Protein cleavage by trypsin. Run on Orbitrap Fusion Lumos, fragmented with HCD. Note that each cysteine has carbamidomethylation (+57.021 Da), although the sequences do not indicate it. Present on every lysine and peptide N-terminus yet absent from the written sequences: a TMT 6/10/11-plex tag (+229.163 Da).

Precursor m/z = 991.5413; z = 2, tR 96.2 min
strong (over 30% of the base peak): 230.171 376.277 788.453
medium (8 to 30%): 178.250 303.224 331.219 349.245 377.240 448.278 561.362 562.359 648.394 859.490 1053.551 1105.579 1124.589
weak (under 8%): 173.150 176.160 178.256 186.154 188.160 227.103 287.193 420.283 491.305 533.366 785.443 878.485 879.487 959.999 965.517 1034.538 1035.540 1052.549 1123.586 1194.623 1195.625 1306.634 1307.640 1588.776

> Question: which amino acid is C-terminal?
Lysine (K).

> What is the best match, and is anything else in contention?
FALSTESSAAPEWK (almost certain)

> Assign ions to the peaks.
  227.103 internal PE
  230.171 intact tag
  349.245 a1
  376.277 y1
  377.240 b1
  420.283 a2
  448.278 b2
  533.366 a3
  561.362 b3
  562.359 y2
  648.394 b4
  788.453 y4
  859.490 y5
  878.485 b6
  879.487 b6 13C
  965.517 b7
  1034.538 b8-H2O
  1052.549 b8
  1053.551 b8 13C
  1105.579 b9-H2O
  1123.586 b9
  1124.589 b9 13C
  1194.623 b10
  1195.625 b10 13C
  1588.776 b13-H2O

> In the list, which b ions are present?
b1, b2, b3, b4, b6, b7, b8, b9 and b10.